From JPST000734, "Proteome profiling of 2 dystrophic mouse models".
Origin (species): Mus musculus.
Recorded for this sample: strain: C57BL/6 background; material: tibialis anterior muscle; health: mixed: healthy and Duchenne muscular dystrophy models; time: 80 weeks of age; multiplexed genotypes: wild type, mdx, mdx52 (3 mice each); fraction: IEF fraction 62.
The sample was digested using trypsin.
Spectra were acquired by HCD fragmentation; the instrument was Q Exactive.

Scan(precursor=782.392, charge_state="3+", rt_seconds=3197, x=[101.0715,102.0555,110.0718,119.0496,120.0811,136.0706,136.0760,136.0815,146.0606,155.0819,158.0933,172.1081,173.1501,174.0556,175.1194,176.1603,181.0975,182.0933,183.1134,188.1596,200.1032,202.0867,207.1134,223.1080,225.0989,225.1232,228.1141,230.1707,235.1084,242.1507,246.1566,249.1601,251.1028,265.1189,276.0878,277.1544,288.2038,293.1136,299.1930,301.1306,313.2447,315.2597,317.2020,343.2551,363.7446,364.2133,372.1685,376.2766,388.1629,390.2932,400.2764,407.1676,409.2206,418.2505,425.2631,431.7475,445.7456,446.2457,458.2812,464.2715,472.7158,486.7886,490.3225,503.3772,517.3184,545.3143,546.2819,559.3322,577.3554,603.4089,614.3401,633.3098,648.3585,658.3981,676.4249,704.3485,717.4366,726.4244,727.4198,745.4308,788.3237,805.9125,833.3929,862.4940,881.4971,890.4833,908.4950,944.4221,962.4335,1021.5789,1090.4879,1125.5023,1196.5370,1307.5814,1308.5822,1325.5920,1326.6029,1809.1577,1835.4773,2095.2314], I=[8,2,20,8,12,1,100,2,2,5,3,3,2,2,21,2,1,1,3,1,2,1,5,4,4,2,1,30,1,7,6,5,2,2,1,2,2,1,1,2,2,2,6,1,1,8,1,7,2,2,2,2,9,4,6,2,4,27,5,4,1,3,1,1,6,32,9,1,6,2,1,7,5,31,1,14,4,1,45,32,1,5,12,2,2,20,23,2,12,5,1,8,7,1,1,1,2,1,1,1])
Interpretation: (tmt)-SEVLSYLQAYEEASHYAR
Assignment confidence: confident, 99%
PTMs: a TMT 6/10/11-plex tag on the N-terminus
Calculated mass: 2344.1538 Da
Explained intensity: 79%
Species: Mus musculus
Neutral mass: 2344.154 Da
Cleavage: one end was not made by the enzyme
Stretches of unproven order: none
Fragment annotation: y1 (175.1194), y2 (246.1566), y3 (409.2206), y4 (546.2819), y5 (633.3098), y6 (704.3485), y7 (833.3929), y8 (962.4335), y9 (1125.5023), y10 (1196.5370), b1 (317.2020), b2 (446.2457), b3 (545.3143), b4 (658.3981), b5 (745.4308), b6 (908.4950), b7 (1021.5789), y1-NH3 (158.0933), y8-H2O (944.4221), y8-H2O++ (472.7158), b5-H2O (727.4198), b6-H2O (890.4833), a2 (418.2505), a3 (517.3184), a5 (717.4366), int(QA-CO) (172.1081), int(QA) (200.1032), int(AY-CO) (207.1134), int(SY-CO) (223.1080), int(SH) (225.0989), int(AY) (235.1084), int(LQ) (242.1507), int(YL-CO) (249.1601), int(SY) (251.1028), int(YE-CO) (265.1189), int(YL) (277.1544), int(YE) (293.1136), int(HY) (301.1306), int(HYA) (372.1685), int(SHY) (388.1629), immonium Q (101.0715), immonium E (102.0555), immonium H (110.0718), immonium Y (136.0760), whole tag (230.1707)